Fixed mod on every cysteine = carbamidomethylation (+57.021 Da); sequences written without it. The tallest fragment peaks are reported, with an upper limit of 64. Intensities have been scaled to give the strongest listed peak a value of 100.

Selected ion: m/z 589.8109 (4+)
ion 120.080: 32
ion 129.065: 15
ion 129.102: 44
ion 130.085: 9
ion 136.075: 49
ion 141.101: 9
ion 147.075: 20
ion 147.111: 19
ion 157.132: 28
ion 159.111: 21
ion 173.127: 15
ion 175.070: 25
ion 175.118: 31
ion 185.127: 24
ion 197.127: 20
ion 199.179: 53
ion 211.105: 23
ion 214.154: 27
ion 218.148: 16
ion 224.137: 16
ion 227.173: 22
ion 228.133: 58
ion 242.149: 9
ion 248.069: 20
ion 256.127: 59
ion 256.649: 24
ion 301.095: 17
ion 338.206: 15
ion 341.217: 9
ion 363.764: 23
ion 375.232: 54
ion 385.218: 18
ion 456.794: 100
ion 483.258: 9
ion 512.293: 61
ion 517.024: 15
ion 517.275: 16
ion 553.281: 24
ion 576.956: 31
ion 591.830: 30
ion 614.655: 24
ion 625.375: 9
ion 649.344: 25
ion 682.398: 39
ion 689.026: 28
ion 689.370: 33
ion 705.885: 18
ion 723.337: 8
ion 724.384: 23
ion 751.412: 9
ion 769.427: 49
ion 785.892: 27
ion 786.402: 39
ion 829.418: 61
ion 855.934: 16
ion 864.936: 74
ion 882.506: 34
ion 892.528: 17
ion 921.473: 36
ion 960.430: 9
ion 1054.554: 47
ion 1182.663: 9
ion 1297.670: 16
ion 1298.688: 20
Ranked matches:
1. SSVQLLASCIDKGDLSGLHSLR (0.99)
Modifications: only the fixed ones | Chemical formula: C99H170N30O34S | Mass error: -3.0 ppm | Neutral mass: 2355.214 Da | Residues whose order the peaks leave open: V3-L5, G13-D14, S20-L21
Fragment annotation: 147.08 a2, 157.13 int(LA-CO), 175.07 b2, 175.12 y1, 185.13 int(LA), 199.18 int(LL-CO), 214.15 int(QL-CO), 227.17 int(LL), 228.13 y6+++, 242.15 int(QL), 248.07 int(SC), 256.13 b3-H2O, 256.65 y4++, 341.22 int(VQL), 375.23 y3, 385.22 y7++, 512.29 y4, 553.28 y15+++, 576.96 y16+++, 591.83 y11++, 614.66 y17+++, 625.38 y5, 649.34 y12++, 682.40 y6, 705.89 y13++, 751.41 y7-H2O, 769.43 y7, 785.89 y14++, 829.42 y15++, 855.93 y16-H2O++, 864.94 y16++, 882.51 y8, 921.47 y17++, 1054.55 y10, 1182.66 y11, 1297.67 y12

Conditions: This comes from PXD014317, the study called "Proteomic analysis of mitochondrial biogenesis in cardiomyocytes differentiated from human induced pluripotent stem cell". Organisms in this study: Homo sapiens and Mus musculus. Experimental condition: material: iPSC-derived cardiomyocytes; time: day 115 of differentiation; extract: mitochondria-enriched protein extract. Protease: trypsin. The instrument was Q Exactive.